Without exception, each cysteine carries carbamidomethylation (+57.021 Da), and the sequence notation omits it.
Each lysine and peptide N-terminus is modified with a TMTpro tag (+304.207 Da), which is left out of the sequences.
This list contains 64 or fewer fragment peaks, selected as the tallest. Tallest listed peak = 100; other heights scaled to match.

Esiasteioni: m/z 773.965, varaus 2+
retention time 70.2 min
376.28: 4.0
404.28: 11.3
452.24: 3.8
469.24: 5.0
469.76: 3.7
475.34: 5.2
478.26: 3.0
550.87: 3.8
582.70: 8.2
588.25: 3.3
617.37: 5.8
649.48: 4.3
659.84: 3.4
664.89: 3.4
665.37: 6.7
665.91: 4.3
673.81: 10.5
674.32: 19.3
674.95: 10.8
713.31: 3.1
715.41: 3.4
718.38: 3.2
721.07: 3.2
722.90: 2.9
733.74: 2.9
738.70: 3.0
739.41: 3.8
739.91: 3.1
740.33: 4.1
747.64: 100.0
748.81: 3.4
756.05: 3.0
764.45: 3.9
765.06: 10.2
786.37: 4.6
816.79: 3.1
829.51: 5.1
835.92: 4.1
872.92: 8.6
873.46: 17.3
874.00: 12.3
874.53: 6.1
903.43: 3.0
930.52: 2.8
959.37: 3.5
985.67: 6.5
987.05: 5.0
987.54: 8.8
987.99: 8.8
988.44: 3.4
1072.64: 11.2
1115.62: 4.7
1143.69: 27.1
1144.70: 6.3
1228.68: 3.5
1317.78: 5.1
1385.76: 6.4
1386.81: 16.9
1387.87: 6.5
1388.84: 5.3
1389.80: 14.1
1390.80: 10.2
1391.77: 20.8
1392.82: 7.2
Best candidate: VASGVGAGLVISGR
Confidence: 90%
Modifications: only the fixed ones
Elemental formula: C61[13C]7H120N18[15N]2O20
Theoretical neutral mass: 1545.9163 Da
Bonds covered: 7 of 13
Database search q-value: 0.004
Species: Streptomyces formicae
Interpreted peaks: 376.28: a1, 404.28: b1, 475.34: b2, 718.38: b5, 747.64: a6, 765.06: parent-18(2+), 829.51: y9, 903.43: b8, 985.67: y11, 1072.64: y12, 1115.62: b10, 1143.69: y13, 1144.70: y13+i, 1228.68: b11

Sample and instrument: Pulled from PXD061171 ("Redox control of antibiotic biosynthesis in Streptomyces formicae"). This sample is of Streptomyces formicae origin. Recorded for this sample: material: whole-cell biomass; medium: SFM agar; time: 5 days growth. The sample was digested using trypsin. The fragmentation method was CID, and the measurements were made on Orbitrap Eclipse. Fragment tolerance: 0.5 m/z.